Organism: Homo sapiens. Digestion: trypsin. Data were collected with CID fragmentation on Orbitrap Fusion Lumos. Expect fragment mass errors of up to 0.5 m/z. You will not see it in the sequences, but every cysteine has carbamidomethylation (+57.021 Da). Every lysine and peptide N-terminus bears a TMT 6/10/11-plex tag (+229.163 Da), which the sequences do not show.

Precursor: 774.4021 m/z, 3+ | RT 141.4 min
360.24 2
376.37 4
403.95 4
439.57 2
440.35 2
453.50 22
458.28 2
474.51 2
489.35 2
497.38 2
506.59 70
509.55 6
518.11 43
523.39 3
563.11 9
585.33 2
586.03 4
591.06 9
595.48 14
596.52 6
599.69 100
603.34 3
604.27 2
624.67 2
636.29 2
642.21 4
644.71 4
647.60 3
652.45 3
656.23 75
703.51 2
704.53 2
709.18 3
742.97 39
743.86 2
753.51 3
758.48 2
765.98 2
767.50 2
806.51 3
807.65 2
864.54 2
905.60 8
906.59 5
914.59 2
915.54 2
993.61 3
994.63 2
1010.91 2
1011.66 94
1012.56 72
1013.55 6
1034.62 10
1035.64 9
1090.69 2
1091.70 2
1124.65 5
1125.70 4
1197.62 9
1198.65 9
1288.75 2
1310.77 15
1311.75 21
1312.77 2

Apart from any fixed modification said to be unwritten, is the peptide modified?
Yes, this peptide carries oxidation on M15.

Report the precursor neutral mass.
Take the m/z, subtract 1.00728, multiply what remains by 3, and you get 2320.184 Da.

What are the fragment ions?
{"y(1)": 376.37, "y(2)": 523.39, "y(3)": 652.45, "y(5)": 914.59, "y(6)": 1011.66, "y(6) 2+": 506.59, "y(7)": 1124.65, "y(7) 2+": 563.11, "y(10) 2+": 758.48, "b(4)": 595.48, "b(6)": 806.51, "b(7)": 905.60, "b(8)": 1034.62, "b(8) 2+": 518.11, "b(9)": 1197.62, "b(9) 2+": 599.69, "b(10)": 1310.77, "b(10) 2+": 656.23, "b(11) 2+": 704.53, "y(6)-H2O": 993.61, "b(7) 2+ or a(3)": 453.50, "b(4) isotope": 596.52, "b(7) isotope": 906.59, "y(6) isotope": 1012.56, "y(7) isotope": 1125.70}

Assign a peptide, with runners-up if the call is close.
GPPNPNVEYIPFDEM(ox)K, probability 99%